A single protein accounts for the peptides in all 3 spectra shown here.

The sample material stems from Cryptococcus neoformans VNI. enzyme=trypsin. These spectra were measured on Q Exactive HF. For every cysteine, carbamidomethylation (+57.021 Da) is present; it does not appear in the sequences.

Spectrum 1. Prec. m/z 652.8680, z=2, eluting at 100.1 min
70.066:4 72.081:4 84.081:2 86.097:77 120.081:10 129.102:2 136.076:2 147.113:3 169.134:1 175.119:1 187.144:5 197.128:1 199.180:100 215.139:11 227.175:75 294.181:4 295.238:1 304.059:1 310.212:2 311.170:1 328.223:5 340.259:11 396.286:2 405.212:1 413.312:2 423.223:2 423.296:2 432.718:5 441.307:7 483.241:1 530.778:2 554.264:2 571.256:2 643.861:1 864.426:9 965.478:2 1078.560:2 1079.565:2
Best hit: IILTPNVMEFK (99%)
Explained peaks:
70.066 → P immonium
72.081 → V immonium
84.081 → K-NH3 immonium
86.097 → L/I immonium
120.081 → F immonium
129.102 → y1-H2O
147.113 → y1
187.144 → int LT-CO
197.128 → int LT-H2O
199.180 → a2
215.139 → int LT
227.175 → b2
294.181 → y2
310.212 → int ILT-H2O
311.170 → int PNV
328.223 → int ILT
340.259 → b3
405.212 → y3-H2O
413.312 → a4
423.223 → y3
423.296 → b4-H2O
432.718 → y7^2
441.307 → b4
483.241 → y8^2
530.778 → y9-H2O^2
554.264 → y4
571.256 → int PNVME
643.861 → parent-H2O^2
864.426 → y7
965.478 → y8
1078.560 → y9
1079.565 → y9 M+1

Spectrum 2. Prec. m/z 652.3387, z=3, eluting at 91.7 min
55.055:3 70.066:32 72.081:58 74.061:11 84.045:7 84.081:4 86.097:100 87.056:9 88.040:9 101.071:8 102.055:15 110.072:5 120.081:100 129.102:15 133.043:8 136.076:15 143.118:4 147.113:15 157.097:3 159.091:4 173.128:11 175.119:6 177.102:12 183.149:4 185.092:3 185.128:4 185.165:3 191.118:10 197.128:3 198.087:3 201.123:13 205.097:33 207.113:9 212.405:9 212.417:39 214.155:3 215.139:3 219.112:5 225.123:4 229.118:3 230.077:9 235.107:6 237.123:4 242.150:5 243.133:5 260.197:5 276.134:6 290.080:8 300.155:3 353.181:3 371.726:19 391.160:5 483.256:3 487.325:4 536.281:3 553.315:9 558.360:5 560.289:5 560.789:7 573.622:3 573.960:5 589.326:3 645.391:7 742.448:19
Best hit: FGADLAHVICEPSAGAVIK (99%)
Explained peaks:
70.066 → P immonium
72.081 → V immonium
74.061 → y1^2
84.045 → E-H2O immonium
84.081 → K-NH3 immonium
86.097 → L/I immonium
88.040 → D immonium
102.055 → E immonium
110.072 → H immonium
120.081 → F immonium
129.102 → y1-H2O
133.043 → C(cam) immonium
147.113 → y1
157.097 → int PS-CO
177.102 → a2
185.092 → int PS
185.128 → int LA
201.123 → int DL-CO
205.097 → b2
229.118 → int DL
260.197 → y2
276.134 → b3
290.080 → int CE
300.155 → int ADL
371.726 → y8^2
391.160 → b4
483.256 → int PSAGAV
487.325 → y5
558.360 → y6
645.391 → y7
742.448 → y8

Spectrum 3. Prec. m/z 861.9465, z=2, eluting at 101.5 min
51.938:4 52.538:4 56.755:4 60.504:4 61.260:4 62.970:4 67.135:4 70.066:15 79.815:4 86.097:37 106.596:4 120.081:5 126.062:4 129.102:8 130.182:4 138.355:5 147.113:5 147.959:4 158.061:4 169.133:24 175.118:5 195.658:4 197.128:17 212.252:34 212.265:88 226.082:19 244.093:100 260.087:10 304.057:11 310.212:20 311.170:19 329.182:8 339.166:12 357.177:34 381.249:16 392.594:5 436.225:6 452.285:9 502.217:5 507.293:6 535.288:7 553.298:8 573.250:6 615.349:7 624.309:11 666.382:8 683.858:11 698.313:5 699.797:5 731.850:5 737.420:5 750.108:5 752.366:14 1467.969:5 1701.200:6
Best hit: ENIPVLAAYGASTFNR (99%)
Explained peaks:
70.066 → P immonium
86.097 → L/I immonium
120.081 → F immonium
169.133 → int PV-CO
175.118 → y1
197.128 → int PV
226.082 → b2-H2O
244.093 → b2
310.212 → int IPV
329.182 → a3
339.166 → b3-H2O
357.177 → b3
381.249 → int PVLA
452.285 → int PVLAA
535.288 → b5-H2O
553.298 → b5
615.349 → int PVLAAY
624.309 → y5
666.382 → b6
683.858 → y13^2
737.420 → b7
752.366 → y7

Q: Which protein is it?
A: ATP-dependent (S)-NAD(P)H-hydrate dehydratase (CNAG_05097, J9VIT7).

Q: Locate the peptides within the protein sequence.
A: FGADLAHVICEPSAGAVIK (55-73), IILTPNVMEFK (165-175), ENIPVLAAYGASTFNR (288-303).

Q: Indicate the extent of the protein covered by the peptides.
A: Of the 346 residues in the protein, the peptides cover 46, or 13%.